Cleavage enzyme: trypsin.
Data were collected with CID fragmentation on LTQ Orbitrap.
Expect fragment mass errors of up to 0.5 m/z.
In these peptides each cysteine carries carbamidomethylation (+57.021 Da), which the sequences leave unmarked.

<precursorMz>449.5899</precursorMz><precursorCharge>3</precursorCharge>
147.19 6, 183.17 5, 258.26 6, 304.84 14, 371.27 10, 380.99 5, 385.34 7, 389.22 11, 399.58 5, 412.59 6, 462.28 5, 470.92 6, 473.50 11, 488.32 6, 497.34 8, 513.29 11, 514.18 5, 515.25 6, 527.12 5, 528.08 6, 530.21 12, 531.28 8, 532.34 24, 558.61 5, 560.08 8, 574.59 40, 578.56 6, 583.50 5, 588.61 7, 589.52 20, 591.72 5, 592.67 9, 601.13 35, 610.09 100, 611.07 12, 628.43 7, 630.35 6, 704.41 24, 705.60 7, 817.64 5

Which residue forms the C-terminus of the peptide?
Lysine (K)

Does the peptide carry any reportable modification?
No, nothing to report.

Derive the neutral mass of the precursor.
The m/z less the proton mass (1.00728), all multiplied by 3, is 1345.748 Da.

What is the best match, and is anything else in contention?
KASDKLDTVLEK
Estimated confidence: 99%

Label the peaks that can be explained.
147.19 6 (y1), 183.17 5 (b2-NH3), 258.26 6 (y2-H2O), 304.84 14 (none), 371.27 10 (none), 380.99 5 (none), 385.34 7 (none), 389.22 11 (y3), 399.58 5 (none), 412.59 6 (none), 462.28 5 (none), 470.92 6 (none), 473.50 11 (y8++), 488.32 6 (y4), 497.34 8 (none), 513.29 11 (b5-NH3), 514.18 5 (b5-NH3 13C), 515.25 6 (none), 527.12 5 (none), 528.08 6 (none), 530.21 12 (b5), 531.28 8 (none), 532.34 24 (none), 558.61 5 (none), 560.08 8 (none), 574.59 40 (y10++), 578.56 6 (none), 583.50 5 (none), 588.61 7 (none), 589.52 20 (y5), 591.72 5 (none), 592.67 9 (none), 601.13 35 (b11++), 610.09 100 (y11++), 611.07 12 (none), 628.43 7 (none), 630.35 6 (none), 704.41 24 (y6), 705.60 7 (y6 13C), 817.64 5 (y7)

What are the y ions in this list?
y1, y3, y4, y5, y6, y7, y8, y10 and y11.

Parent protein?
Microtubule-associated protein (MAP2, F1MEW3), residues 1123 to 1134.

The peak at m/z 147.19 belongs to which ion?
You are looking at y1 at m/z 147.19, which corresponds to the last residue (K), charge 1+.